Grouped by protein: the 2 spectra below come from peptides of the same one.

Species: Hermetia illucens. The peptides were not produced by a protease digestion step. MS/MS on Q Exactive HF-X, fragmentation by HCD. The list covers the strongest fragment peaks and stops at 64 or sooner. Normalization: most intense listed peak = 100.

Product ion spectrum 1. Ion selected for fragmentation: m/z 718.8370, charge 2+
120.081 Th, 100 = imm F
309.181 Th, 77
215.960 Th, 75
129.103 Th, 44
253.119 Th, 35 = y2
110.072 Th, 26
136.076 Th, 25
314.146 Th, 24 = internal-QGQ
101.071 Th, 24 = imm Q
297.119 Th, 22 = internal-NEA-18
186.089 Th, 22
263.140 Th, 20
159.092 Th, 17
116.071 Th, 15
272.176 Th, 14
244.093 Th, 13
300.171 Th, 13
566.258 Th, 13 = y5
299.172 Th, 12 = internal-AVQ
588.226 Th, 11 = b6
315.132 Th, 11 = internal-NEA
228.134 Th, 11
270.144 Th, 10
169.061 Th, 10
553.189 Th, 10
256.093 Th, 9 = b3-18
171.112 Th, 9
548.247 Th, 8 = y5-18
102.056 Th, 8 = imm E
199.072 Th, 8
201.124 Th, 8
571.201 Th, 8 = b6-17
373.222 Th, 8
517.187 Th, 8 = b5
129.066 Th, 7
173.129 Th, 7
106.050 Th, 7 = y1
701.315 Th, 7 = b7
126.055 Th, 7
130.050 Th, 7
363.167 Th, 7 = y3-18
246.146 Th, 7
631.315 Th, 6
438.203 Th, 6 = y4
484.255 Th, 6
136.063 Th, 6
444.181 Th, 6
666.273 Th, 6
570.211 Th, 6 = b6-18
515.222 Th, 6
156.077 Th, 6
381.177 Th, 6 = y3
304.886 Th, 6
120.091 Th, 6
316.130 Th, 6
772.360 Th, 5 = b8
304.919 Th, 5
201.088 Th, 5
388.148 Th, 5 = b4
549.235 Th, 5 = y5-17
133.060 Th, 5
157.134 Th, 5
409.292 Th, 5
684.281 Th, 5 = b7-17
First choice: GSENEAIAVQGQFS
Estimated confidence: 99%
Other candidates: -

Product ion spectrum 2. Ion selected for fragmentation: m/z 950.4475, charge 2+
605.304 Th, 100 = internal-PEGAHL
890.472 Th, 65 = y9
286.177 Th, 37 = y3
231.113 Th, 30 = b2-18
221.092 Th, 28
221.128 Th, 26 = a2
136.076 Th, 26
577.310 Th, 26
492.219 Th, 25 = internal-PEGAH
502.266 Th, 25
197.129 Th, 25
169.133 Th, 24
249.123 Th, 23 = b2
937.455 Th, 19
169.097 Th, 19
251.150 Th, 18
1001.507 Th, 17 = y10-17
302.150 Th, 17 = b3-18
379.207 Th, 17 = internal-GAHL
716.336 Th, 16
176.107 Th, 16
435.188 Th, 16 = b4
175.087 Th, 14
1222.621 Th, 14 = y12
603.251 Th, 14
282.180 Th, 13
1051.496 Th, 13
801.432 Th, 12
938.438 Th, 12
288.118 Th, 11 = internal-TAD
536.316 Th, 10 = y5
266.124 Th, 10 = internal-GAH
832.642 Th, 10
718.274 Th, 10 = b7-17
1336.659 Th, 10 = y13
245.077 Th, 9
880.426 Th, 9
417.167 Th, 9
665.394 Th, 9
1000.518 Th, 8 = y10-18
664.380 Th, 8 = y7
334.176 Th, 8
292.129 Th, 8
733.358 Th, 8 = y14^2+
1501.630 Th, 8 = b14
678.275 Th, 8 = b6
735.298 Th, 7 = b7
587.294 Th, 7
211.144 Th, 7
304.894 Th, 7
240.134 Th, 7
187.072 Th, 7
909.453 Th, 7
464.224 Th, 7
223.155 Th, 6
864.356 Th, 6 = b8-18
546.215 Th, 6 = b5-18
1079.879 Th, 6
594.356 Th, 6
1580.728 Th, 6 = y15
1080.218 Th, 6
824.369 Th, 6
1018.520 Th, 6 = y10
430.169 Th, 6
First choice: FTADENGFQPEGAHLPVA
Estimated confidence: 99%
Other candidates: -

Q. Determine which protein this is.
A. Uncharacterized protein (HERILL_LOCUS6162, A0A7R8ULQ9).

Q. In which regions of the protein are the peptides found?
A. GSENEAIAVQGQFS (62-75), FTADENGFQPEGAHLPVA (88-105).

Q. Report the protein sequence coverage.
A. Of 105 residues, they cover 32 (30%).